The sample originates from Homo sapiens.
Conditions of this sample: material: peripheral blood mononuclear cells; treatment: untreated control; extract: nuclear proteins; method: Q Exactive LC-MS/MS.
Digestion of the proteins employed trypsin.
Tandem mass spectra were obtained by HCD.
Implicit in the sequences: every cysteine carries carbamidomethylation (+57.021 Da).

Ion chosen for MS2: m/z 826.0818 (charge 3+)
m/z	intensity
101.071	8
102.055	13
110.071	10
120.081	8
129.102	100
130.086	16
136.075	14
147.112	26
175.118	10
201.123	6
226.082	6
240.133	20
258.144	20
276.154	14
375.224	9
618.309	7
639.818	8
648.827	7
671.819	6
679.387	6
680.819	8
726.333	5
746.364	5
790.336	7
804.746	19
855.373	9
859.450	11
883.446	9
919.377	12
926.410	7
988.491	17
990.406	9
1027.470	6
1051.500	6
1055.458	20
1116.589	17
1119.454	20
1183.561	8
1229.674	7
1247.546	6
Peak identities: 147.112 -> y1, 276.154 -> y2, 375.224 -> y3, 618.309 -> y5, 746.364 -> y6, 859.450 -> y7, 988.491 -> y8, 1116.589 -> y9, 1229.674 -> y10, 679.387 -> y11(2+), 790.336 -> b6, 919.377 -> b7, 990.406 -> b8, 1119.454 -> b9, 1247.546 -> b10, 680.819 -> b11(2+), 1051.500 -> b17(2+), 129.102 -> y1-H2O, 130.086 -> y1-NH3, 258.144 -> y2-H2O, 120.081 -> b2-NH3(2+), 1055.458 -> b9-CH4SO, 1183.561 -> b10-CH4SO, 671.819 -> b11-H2O(2+), 804.746 -> precursor-CH4SO(3+), 101.071 -> Q immonium, 102.055 -> E immonium
Possible sequences:
  VREM[+15.9949]EEEAEKLKELQNEVEK [almost certain]
Mods: oxidation on M4 | Formula: C103H174N28O40S | From protein: Polyadenylate-binding protein 2 (PABPN1, Q86U42) | Protein positions: 126-145 | Neutral mass: 2475.224 Da | Order taken from the database: V1-E6, N16-E17